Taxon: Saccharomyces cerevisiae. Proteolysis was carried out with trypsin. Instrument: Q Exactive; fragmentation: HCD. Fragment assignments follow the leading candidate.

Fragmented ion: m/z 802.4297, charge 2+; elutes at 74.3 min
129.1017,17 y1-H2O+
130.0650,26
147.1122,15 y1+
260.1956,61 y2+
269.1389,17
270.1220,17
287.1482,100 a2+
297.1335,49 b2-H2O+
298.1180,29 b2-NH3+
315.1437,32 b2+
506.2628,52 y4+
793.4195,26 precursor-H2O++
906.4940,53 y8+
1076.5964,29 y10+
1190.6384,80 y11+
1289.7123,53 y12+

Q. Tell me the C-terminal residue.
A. Lysine, written K.

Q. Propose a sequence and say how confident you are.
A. QWVNGLSSLIMDLK (very high)

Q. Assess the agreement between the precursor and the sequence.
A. theoretical_mz=802.4293; error=+0.6 ppm.

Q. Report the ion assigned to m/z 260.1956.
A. Identity of m/z 260.1956: y2+ - the last 2 residues (LK), charge 1+.

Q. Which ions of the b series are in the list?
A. b2.

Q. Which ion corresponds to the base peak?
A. m/z 287.1482 = a2+; the first 2 residues (QW), charge 1+, minus CO.